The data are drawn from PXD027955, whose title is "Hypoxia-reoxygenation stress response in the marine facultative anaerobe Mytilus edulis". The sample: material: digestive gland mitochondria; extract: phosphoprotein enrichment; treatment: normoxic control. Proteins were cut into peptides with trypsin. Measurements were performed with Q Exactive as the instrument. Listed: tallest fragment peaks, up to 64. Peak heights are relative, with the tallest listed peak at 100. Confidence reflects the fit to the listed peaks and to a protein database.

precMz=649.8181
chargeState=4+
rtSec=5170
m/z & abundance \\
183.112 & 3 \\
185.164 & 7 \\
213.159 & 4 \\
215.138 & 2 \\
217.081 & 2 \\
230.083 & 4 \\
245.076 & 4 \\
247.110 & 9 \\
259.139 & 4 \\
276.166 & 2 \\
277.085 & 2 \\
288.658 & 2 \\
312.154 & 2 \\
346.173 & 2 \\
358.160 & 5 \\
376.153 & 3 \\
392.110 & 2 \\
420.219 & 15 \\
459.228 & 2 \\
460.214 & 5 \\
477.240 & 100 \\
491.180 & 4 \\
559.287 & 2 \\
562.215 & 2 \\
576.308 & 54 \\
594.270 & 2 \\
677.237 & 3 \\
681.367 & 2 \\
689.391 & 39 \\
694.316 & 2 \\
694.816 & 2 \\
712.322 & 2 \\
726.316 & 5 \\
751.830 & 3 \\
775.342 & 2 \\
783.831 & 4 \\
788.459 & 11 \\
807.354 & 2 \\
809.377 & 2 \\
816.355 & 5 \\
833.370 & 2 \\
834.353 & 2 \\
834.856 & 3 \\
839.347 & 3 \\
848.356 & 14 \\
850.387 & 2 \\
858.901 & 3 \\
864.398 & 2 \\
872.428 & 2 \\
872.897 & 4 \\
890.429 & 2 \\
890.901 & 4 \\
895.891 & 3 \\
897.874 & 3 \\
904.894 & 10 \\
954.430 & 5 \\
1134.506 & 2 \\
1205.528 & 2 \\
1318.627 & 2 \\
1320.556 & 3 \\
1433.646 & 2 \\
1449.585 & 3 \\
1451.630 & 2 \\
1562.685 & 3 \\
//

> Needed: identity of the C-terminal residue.
Arginine, written R.

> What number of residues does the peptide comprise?
Residue count: 23.

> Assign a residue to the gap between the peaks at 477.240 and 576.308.
The gap comes to 99.068. The residue that fits is valine (V), residue mass 99.068.

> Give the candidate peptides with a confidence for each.
  VM(ox)EDADM(ox)KKEEIDEIVLVGGSTR (0.99)

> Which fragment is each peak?
477.240 y5
576.308 y6
689.391 y7
420.219 y4
848.356 b14++
788.459 y8
904.894 b15++
247.110 b2
185.164 int(IV-CO)
460.214 y5-NH3
726.316 b12++
358.160 int(EID)
954.430 b16++
245.076 int(ED)
783.831 b13++
491.180 b4
213.159 int(IV)
259.139 y2-NH3
376.153 b3
839.347 b14-H2O++
183.112 b2-CH4SO
677.237 b6
895.891 b15-H2O++
1451.630 b12
277.085 int(M(ox)E)
288.658 y6++
346.173 y3-NH3
459.228 y5-H2O
392.110 int(M(ox)ED)
312.154 b3-CH4SO
562.215 b5
276.166 y2
217.081 int(ED-CO)